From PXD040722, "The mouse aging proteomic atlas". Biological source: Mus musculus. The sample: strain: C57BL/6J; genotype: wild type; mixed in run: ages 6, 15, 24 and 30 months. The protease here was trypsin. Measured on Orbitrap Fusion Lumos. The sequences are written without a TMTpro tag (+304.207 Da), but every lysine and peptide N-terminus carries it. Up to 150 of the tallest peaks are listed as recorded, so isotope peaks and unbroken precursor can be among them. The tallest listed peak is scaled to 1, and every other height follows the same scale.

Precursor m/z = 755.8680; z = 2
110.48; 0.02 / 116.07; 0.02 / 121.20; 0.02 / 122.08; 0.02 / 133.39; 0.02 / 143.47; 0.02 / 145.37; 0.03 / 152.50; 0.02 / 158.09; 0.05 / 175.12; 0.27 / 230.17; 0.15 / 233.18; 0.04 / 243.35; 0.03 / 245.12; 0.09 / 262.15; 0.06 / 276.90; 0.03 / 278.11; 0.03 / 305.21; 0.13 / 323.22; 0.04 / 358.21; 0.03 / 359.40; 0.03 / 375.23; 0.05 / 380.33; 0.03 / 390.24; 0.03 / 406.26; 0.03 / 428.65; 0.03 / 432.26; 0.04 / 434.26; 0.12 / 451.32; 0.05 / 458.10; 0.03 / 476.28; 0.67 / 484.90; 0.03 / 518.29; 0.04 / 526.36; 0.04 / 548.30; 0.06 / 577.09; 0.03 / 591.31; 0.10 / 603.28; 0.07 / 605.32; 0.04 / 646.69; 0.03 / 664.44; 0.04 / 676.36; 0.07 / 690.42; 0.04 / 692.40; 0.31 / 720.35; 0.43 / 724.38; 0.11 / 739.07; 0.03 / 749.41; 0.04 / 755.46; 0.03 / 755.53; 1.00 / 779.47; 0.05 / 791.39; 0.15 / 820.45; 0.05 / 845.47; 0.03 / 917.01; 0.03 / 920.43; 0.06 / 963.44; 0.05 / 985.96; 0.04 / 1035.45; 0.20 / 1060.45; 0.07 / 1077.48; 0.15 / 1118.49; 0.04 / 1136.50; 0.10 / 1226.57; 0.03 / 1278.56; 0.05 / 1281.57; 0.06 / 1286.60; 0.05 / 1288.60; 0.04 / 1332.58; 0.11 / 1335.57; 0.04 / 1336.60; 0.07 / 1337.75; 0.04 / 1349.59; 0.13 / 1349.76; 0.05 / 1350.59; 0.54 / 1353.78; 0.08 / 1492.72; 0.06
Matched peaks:
476.28,y(4)
720.35,y(6)
175.12,y(1)
1035.45,b(7)
1077.48,y(10)
791.39,b(5)
305.21,tag ion
434.26,b(1)
591.31,y(5)
1136.50,b(8)
245.12,y(2)-NH3
676.36,b(4)
1060.45,y(10)-NH3
548.30,b(2)
262.15,y(2)
920.43,b(6)
963.44,y(9)
375.23,y(3)
158.09,y(1)-NH3
1118.49,b(8)-H2O
605.32,b(3)
406.26,a(1)
358.21,y(3)-NH3
Leading candidate: ENGADEDTISR - firm, 99%
Elemental formula: C54[13C]7H100N16[15N]2O26; Theoretical neutral mass: 1509.7232 Da; Precursor mass error: -1.1 ppm; Matched intensity: 42%; Bonds covered: 10 of 10; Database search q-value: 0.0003; Protein: Mitogen-activated protein kinase kinase kinase 5 (Map3k5, O35099); Residues: 1326-1336; Organism: Mus musculus; Neutral mass: 1509.721 Da